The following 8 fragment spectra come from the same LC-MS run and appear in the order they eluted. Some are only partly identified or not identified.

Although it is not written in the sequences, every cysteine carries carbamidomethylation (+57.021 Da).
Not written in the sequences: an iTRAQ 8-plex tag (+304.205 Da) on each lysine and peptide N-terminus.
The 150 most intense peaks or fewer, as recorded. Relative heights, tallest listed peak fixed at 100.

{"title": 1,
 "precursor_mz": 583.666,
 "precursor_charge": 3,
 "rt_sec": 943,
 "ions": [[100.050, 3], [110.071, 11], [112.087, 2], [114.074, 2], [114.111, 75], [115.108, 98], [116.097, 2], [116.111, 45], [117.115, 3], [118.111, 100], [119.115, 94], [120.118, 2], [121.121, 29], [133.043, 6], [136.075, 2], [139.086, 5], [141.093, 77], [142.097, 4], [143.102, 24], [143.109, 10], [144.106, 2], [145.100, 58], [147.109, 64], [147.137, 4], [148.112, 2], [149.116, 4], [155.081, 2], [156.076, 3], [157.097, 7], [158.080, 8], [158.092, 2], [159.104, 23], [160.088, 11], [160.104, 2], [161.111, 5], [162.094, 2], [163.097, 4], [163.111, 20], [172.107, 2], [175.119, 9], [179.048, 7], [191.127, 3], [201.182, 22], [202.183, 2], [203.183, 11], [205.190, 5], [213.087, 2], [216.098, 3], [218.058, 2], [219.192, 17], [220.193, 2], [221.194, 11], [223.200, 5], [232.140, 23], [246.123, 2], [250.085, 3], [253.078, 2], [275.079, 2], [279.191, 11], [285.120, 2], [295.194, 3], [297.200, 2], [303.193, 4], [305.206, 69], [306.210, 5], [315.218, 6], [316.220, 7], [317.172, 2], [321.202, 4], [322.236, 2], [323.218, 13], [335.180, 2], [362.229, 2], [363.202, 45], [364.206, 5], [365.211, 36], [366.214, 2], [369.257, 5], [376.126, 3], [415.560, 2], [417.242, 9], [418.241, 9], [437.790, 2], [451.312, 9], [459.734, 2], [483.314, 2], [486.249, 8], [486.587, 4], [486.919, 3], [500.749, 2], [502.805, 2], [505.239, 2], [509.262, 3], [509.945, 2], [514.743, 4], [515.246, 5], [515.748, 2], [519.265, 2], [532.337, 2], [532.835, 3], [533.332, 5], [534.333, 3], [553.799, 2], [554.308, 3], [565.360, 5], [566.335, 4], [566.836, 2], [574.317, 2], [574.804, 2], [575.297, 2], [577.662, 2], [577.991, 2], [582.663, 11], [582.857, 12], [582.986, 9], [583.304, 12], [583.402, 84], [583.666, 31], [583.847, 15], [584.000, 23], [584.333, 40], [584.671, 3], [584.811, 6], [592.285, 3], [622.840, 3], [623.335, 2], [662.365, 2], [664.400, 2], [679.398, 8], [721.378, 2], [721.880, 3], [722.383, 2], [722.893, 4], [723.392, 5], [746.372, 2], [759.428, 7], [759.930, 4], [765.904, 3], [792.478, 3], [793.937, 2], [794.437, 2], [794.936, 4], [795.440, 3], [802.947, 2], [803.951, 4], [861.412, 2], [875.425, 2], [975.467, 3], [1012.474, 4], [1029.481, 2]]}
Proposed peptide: KHEQITGDGR
ID confidence: 85%
Modified residues: only the fixed ones
Precursor neutral mass: 1747.976 Da
Fragment assignments: imm H 110.071, imm R-NH3 112.087, reporter 114.111, reporter 115.108, reporter 116.111, reporter 117.115, reporter 118.111, reporter 119.115, reporter 120.118, reporter 121.121, y1-NH3 158.092, y1 175.119, y2 232.140, b1²⁺ 369.257, b2²⁺ 437.790, y5 505.239, b4²⁺ 566.335, b4²⁺+i 566.836, precursor-H2O³⁺ 577.662, precursor-H2O³⁺+i 577.991, precursor³⁺ 583.666, precursor³⁺+i 584.000, precursor³⁺+2i 584.333, precursor³⁺+3i 584.671, b6-H2O²⁺ 664.400, y7 746.372, b8²⁺ 759.428, b8²⁺+i 759.930, y8 875.425, y9 1012.474

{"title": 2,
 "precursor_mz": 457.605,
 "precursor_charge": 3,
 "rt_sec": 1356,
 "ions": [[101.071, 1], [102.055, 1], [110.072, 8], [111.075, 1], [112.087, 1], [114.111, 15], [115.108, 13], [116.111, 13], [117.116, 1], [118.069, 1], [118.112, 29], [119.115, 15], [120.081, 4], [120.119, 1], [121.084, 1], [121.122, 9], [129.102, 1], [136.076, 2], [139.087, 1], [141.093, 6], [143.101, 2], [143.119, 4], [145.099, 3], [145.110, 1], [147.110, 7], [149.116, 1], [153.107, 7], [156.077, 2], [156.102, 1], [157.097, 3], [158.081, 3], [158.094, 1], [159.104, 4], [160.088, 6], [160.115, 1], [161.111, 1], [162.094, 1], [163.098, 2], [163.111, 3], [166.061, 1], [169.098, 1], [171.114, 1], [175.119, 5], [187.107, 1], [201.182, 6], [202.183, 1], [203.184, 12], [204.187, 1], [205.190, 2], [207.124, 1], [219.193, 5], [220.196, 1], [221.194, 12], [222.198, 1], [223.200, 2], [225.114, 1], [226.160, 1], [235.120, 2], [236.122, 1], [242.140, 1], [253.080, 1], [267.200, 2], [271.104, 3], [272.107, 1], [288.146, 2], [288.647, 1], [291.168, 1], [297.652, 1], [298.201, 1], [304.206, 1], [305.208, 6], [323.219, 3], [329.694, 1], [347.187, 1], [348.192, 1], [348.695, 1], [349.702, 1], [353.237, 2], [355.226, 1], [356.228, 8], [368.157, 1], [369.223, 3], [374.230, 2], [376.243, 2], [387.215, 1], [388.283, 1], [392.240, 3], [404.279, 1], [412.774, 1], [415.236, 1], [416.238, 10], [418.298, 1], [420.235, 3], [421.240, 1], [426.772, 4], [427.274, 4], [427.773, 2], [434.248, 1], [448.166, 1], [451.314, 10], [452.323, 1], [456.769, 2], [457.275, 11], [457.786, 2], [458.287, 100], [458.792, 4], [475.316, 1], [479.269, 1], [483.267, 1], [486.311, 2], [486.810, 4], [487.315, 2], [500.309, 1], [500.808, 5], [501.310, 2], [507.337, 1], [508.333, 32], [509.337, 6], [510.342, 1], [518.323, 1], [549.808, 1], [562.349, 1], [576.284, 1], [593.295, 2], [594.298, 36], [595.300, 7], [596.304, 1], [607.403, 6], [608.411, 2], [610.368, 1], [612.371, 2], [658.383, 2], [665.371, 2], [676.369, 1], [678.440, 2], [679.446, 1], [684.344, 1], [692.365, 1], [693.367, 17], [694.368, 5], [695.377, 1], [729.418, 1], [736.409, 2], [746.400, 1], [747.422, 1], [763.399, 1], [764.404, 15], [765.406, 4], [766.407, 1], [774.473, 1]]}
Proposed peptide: no reliable match
Precursor neutral mass: 1369.793 Da

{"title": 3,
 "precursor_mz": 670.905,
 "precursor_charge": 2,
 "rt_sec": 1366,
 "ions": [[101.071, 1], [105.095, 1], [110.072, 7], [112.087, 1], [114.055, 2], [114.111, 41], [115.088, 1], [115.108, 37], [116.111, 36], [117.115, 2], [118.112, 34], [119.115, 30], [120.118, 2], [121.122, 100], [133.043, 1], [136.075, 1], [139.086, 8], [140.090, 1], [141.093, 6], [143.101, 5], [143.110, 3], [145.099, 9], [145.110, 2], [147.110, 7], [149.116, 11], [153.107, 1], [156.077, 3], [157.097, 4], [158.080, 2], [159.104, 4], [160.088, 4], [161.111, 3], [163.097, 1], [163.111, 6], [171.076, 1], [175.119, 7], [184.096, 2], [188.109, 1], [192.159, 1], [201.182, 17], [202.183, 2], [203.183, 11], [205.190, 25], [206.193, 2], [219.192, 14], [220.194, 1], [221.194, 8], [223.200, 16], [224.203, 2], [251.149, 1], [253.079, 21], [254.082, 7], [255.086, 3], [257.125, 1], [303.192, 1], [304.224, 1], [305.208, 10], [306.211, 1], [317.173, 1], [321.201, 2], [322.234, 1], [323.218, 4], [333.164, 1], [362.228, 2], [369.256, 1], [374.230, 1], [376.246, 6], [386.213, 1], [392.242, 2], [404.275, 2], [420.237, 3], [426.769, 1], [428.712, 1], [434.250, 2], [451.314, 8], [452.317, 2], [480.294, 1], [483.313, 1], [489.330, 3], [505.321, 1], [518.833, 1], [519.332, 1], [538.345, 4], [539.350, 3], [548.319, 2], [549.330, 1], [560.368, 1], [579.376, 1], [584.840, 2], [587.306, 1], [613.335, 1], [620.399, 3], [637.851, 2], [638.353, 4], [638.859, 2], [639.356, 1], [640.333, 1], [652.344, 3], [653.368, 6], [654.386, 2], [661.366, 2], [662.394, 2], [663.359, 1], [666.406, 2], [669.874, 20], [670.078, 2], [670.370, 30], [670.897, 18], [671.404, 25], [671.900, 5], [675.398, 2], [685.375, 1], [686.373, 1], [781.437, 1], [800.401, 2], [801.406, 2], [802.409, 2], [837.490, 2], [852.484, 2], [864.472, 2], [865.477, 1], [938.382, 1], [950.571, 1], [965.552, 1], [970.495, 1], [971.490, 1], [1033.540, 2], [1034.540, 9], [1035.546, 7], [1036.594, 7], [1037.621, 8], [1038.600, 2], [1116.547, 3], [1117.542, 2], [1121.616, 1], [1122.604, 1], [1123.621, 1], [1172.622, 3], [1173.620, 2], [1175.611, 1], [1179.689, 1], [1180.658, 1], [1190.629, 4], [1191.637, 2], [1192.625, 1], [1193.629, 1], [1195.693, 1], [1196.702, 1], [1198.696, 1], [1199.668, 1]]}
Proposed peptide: ALADSGAK
ID confidence: 75%
Precursor neutral mass: 1339.795 Da
Fragment assignments: reporter 114.111, reporter 115.108, reporter 116.111, reporter 117.115, reporter 118.112, reporter 119.115, reporter 120.118, reporter 121.122, b1 376.246, y1 451.314, y1+i 452.317, b2 489.330, y2-NH3 505.321, b3 560.368, y3 579.376, precursor-NH3²⁺ 662.394, y4 666.406, precursor²⁺ 670.897, precursor²⁺+i 671.404, precursor²⁺+2i 671.900, b4 675.398, y5 781.437, y6 852.484, y7 965.552

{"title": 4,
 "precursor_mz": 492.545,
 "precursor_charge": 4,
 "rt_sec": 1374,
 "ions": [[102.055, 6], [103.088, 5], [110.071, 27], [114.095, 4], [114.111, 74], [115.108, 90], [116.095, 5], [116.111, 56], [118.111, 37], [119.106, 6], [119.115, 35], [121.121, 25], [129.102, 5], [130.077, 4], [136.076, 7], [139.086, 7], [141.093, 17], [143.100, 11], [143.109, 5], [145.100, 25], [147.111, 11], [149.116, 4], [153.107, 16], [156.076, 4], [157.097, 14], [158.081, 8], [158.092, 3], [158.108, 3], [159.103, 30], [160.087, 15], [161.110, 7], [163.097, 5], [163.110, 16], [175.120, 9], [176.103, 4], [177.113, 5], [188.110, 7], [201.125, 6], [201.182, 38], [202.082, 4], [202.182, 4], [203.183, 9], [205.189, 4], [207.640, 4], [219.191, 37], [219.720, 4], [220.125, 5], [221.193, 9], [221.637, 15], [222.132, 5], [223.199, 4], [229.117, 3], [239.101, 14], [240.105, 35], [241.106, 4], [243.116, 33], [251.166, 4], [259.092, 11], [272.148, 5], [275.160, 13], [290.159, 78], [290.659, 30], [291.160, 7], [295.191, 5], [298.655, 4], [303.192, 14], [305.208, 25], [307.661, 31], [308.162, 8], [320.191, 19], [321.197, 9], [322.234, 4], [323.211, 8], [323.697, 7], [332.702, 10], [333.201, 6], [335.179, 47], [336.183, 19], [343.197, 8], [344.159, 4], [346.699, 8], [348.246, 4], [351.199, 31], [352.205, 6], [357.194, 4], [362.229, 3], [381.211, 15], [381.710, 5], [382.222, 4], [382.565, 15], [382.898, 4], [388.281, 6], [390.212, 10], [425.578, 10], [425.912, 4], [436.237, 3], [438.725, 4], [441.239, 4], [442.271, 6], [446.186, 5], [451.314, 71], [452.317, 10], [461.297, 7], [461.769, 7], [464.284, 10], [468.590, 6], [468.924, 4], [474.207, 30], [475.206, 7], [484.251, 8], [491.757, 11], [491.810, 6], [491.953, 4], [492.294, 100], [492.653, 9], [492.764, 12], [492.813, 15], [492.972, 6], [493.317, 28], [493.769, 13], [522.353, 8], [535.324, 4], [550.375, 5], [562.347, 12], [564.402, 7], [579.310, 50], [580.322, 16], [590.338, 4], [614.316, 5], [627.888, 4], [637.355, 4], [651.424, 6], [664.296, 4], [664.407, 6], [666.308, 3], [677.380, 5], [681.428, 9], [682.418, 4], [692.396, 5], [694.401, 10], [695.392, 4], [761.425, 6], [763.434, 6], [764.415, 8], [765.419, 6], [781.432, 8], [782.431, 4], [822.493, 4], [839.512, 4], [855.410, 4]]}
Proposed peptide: HGDVKEELK
ID confidence: 60%
Precursor neutral mass: 1966.151 Da
Fragment assignments: imm E 102.055, imm H 110.071, reporter 114.111, reporter 115.108, reporter 116.111, reporter 118.111, reporter 119.106, reporter 119.115, reporter 121.121, b1²⁺ 221.637, b3-H2O²⁺ 298.655, whole tag 305.208, b3²⁺ 307.661, b3²⁺+i 308.162, b4²⁺ 357.194, b5³⁺ 382.565, b5³⁺+i 382.898, b6³⁺ 425.578, b6³⁺+i 425.912, b1 442.271, y1 451.314, y1+i 452.317, b7³⁺ 468.590, b7³⁺+i 468.924, y2 564.402, b3 614.316, y5²⁺ 627.888, y4 822.493

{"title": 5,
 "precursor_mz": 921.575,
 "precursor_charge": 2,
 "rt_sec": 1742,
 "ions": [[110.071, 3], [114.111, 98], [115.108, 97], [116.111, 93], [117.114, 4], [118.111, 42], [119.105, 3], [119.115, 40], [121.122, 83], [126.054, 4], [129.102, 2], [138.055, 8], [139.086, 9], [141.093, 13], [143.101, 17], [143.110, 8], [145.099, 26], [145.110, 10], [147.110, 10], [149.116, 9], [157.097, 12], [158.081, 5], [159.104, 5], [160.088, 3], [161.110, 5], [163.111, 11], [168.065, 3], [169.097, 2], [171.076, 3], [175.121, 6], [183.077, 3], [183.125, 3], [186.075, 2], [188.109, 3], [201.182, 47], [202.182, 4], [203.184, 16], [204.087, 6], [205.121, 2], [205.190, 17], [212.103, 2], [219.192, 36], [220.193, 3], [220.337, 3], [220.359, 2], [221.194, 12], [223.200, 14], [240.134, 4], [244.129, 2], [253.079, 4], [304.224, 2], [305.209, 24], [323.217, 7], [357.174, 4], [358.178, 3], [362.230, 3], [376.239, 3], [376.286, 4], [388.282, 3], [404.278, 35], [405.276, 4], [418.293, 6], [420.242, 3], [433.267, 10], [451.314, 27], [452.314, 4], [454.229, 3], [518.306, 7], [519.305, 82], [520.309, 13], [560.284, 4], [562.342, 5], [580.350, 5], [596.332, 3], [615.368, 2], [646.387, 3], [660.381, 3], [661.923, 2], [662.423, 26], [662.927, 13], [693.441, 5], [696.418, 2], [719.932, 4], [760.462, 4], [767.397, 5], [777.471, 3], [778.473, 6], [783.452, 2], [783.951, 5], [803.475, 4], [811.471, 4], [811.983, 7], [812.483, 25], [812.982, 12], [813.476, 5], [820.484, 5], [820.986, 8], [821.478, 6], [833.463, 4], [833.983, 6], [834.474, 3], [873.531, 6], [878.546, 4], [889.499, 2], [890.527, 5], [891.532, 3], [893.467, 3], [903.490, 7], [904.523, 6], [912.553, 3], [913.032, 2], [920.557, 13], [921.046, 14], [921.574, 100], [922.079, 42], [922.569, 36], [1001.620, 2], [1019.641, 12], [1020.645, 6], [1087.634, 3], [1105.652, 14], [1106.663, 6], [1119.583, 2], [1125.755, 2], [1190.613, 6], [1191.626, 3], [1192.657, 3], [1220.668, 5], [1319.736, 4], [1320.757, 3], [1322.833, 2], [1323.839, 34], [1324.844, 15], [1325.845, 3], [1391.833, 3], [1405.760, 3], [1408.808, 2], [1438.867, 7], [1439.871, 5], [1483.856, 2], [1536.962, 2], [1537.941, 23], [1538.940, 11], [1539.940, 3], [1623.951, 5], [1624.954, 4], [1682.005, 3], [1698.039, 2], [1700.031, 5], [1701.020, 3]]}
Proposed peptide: VDPTKLEK
ID confidence: 45%
Precursor neutral mass: 1841.135 Da
Fragment assignments: reporter 114.111, reporter 115.108, reporter 116.111, reporter 117.114, reporter 118.111, reporter 119.105, reporter 119.115, reporter 121.122, whole tag 305.209, a1 376.286, b1 404.278, y1 451.314, y1+i 452.314, b2 519.305, b2+i 520.309, y2-H2O 562.342, y6²⁺ 662.423, y6²⁺+i 662.927, y3 693.441, b7²⁺ 696.418, y7²⁺ 719.932, int. PTKLE 873.531, precursor²⁺ 921.574, precursor²⁺+i 922.079, y6 1323.839, y6+i 1324.844, y6+2i 1325.845, b7 1391.833, y7 1438.867, y7+i 1439.871

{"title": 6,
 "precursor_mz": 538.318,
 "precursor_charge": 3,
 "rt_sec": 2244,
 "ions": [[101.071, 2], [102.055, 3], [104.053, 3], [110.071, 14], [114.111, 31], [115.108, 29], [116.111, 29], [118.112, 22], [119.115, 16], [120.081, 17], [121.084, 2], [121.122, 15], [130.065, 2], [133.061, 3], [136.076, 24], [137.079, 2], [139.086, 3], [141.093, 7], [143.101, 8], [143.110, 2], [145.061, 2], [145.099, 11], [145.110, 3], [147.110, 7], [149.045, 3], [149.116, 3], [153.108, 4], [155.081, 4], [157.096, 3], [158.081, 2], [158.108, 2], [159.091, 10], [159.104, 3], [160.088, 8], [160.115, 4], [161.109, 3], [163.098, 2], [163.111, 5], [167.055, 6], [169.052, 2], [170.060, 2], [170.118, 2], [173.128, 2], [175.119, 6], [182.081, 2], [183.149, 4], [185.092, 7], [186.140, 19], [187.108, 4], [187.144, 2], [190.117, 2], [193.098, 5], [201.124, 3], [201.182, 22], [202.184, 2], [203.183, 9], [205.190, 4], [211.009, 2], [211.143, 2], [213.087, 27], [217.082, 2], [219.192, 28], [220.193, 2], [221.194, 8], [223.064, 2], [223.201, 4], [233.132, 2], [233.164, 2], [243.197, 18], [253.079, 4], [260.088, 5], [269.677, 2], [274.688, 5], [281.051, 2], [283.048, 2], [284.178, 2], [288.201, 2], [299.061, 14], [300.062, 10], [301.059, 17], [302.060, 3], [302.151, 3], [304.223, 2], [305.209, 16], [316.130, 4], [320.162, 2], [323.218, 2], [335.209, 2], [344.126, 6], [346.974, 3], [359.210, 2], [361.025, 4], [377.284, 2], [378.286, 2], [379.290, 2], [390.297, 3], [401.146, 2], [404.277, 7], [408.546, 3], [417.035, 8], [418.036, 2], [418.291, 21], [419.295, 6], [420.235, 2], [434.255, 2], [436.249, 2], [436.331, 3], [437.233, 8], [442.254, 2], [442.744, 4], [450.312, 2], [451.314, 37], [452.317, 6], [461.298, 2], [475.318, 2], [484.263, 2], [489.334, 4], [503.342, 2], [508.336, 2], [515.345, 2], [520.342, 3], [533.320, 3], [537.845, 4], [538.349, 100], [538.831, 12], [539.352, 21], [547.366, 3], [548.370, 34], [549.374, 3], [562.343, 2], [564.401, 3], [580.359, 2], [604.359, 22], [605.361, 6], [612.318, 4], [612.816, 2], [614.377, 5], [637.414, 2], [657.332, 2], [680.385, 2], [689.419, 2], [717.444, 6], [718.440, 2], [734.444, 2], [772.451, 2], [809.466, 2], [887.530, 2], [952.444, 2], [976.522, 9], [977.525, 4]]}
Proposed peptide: IADISGDVSK
ID confidence: 75%
Precursor neutral mass: 1611.932 Da
Fragment assignments: reporter 114.111, reporter 115.108, reporter 116.111, reporter 118.112, reporter 119.115, reporter 121.122, y2²⁺ 269.677, a1 390.297, b1 418.291, b1+i 419.295, y1 451.314, y1+i 452.317, b2 489.334, y2-H2O 520.342, b3 604.359, b3+i 605.361, y3 637.414, b4 717.444, b4+i 718.440, y4-H2O 734.444, y5 809.466, b7 976.522, b7+i 977.525

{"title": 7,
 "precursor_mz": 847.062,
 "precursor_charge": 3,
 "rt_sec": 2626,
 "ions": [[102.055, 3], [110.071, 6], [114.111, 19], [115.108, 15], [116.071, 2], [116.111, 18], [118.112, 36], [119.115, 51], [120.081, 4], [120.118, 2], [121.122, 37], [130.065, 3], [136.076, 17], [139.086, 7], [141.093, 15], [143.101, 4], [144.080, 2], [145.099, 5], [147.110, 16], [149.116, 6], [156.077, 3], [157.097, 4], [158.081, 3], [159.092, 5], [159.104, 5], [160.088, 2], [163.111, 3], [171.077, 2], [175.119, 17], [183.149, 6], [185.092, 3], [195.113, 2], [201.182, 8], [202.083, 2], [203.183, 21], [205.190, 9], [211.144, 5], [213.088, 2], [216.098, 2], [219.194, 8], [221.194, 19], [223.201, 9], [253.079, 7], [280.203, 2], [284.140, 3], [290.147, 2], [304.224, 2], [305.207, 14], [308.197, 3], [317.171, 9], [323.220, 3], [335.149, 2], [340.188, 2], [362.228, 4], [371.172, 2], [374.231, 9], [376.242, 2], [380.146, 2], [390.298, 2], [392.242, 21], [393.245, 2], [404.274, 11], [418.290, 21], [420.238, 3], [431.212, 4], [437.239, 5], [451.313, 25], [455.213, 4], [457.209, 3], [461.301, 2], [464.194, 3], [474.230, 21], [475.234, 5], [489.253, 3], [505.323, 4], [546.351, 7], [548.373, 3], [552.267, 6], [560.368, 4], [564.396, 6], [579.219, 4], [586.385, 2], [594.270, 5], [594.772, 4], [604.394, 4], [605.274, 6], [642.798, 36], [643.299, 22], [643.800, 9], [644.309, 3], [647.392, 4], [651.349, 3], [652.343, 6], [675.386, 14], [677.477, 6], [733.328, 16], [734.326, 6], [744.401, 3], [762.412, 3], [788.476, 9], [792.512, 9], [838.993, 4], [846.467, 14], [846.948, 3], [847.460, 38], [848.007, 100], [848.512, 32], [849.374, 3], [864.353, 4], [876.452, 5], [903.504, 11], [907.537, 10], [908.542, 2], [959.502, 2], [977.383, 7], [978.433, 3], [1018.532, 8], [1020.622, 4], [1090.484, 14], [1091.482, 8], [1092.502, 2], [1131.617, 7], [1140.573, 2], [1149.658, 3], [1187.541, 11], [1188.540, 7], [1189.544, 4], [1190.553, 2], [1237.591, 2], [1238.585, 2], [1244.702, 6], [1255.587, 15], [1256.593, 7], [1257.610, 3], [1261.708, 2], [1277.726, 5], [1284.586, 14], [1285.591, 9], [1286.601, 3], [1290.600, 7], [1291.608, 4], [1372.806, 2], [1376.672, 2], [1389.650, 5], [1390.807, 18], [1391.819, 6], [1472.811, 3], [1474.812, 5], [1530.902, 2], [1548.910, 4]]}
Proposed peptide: SPWSNTYDPPLEDGAMPSDR
ID confidence: 99%
Modified residues: only the fixed ones
Precursor neutral mass: 2538.164 Da
Fragment assignments: imm E 102.055, reporter 114.111, reporter 115.108, reporter 116.111, reporter 118.112, reporter 119.115, reporter 120.118, reporter 121.122, imm Y 136.076, imm W 159.092, y1 175.119, y2 290.147, int. PPL 308.197, int. PLE 340.188, int. PWS 371.172, int. TYD 380.146, b1 392.242, b1+i 393.245, int. PPLE 437.239, int. PLED 455.213, y4-NH3 457.209, a2 461.301, y4 474.230, y4+i 475.234, int. PPLED 552.267, y11²⁺ 594.270, y11²⁺+i 594.772, y5 605.274, y12²⁺ 642.798, y12²⁺+i 643.299, y12²⁺+2i 643.800, b3 675.386, y7 733.328, y7+i 734.326, b4-H2O 744.401, b4 762.412, b5 876.452, y10 1090.484, y10+i 1091.482, b7 1140.573, y11 1187.541, y11+i 1188.540, b8-H2O 1237.591, b8-H2O+i 1238.585, b8 1255.587, b8+i 1256.593, y12 1284.586, y12+i 1285.591, y12+2i 1286.601
Probably co-isolated: VTVPIVSDDECR, charge 2, m/z 847.44; its peaks: y2 335.149, y3 464.194, y4 579.219, b3 604.394, y10 1189.544, y11 1290.600

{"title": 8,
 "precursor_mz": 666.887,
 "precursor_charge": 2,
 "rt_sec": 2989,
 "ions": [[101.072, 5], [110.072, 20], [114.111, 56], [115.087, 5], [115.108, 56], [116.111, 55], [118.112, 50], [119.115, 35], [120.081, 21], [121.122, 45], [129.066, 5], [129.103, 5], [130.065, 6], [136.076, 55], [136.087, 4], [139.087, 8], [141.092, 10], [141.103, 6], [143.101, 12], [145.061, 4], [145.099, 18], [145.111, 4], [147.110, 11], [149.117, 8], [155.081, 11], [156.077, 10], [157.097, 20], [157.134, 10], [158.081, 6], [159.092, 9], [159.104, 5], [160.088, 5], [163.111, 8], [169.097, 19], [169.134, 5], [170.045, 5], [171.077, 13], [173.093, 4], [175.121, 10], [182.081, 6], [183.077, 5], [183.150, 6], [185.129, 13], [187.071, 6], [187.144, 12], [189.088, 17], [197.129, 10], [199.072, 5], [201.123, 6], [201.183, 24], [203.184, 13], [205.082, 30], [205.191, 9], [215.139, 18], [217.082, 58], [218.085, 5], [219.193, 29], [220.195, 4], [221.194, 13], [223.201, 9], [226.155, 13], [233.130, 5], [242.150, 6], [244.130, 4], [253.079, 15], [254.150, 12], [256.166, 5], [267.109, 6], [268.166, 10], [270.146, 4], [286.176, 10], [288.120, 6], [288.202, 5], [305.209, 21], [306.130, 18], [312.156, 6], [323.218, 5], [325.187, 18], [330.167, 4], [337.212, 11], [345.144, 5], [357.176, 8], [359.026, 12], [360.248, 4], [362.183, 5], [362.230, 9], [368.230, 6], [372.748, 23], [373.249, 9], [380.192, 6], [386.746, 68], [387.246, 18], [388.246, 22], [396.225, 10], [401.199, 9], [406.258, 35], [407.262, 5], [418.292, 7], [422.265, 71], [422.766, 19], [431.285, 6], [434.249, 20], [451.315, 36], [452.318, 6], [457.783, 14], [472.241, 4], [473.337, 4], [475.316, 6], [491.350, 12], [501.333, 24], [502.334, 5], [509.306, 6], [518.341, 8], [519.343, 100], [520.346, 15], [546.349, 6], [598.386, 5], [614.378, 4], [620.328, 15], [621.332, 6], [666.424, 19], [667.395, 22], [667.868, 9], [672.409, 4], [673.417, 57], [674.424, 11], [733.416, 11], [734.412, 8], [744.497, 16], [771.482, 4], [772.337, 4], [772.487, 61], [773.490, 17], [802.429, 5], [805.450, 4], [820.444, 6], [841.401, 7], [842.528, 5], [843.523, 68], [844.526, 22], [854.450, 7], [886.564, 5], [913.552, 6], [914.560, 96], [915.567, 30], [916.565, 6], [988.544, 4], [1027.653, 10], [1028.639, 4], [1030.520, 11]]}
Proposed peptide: TLPGVAALTDA
ID confidence: 98%
Modified residues: only the fixed ones
Precursor neutral mass: 1331.759 Da
Fragment assignments: reporter 114.111, reporter 115.108, reporter 116.111, reporter 118.112, reporter 119.115, reporter 121.122, y2-H2O 187.071, y2 205.082, int. VAA 242.150, int. PGV 254.150, int. AAL 256.166, int. LPG 268.166, int. ALT 286.176, y3-H2O 288.120, y3 306.130, int. LTD-H2O 312.156, int. PGVA 325.187, int. LTD 330.167, int. PGVAA 396.225, y4-H2O 401.199, b1 406.258, b1+i 407.262, y5-H2O 472.241, a2 491.350, b2-H2O 501.333, b2-H2O+i 502.334, int. PGVAAL 509.306, b2 519.343, b2+i 520.346, b3-H2O 598.386, b4 673.417, b4+i 674.424, b5 772.487, b5+i 773.490, b6 843.523, b6+i 844.526, a7 886.564, b7 914.560, b7+i 915.567, b7+2i 916.565, b8 1027.653

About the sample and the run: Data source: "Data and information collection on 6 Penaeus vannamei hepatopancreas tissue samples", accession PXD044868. Organism: Penaeus vannamei. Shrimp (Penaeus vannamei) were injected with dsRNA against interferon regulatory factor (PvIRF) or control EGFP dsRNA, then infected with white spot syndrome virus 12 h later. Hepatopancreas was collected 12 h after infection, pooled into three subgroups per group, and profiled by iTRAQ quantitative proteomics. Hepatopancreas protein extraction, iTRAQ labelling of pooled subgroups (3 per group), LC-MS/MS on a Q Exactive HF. Experimental condition: material: hepatopancreas; treatment: white spot syndrome virus infection; time: 12 h post infection. Enzyme: trypsin. The peptides were measured on Q Exactive HF.